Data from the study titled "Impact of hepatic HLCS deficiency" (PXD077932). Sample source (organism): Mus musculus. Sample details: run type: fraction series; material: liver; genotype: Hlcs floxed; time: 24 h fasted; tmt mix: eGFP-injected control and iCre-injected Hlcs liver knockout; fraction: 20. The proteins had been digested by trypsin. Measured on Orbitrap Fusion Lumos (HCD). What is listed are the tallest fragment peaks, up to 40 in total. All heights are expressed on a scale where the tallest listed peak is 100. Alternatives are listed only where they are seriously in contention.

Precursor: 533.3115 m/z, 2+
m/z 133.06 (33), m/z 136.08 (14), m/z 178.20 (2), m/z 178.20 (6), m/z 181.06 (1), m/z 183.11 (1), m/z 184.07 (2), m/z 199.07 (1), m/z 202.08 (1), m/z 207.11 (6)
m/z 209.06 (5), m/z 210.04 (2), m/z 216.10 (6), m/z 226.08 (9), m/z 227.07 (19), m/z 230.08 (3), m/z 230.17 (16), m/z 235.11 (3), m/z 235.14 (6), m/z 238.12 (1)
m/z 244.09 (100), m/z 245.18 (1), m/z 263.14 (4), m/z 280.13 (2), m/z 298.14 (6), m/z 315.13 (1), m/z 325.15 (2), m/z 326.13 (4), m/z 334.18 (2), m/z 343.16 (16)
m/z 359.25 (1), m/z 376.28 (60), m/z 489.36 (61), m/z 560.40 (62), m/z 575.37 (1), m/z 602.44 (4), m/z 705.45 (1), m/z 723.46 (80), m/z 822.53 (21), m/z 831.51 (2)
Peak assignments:
y1+ +K(tmt) 376.28
y2+ +L 489.36
y3+ +A 560.40
y4+ +Y 723.46
y5+ +V 822.53
b2+ +DQ 244.09
b3+ +V 343.16
y1-NH3+ 359.25
y4-H2O+ 705.45
b2-H2O+ 226.08
b2-NH3+ 227.07
b3-H2O+ 325.15
b3-NH3+ 326.13
a2+ 216.10
YA-CO internal 207.11
YA internal 235.11
VY-CO internal 235.14
VY internal 263.14
VYA internal 334.18
imm. Y 136.08
cleaved tag 230.17
Best candidate: DQVYALK(tmt)
Confidence: 0.99
Mods: a TMT 6/10/11-plex tag on K7; Monoisotopic mass: 1064.6069 Da; Mass error: +1.5 ppm; Matched intensity: 86%; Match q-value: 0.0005; Protein's organism: Mus musculus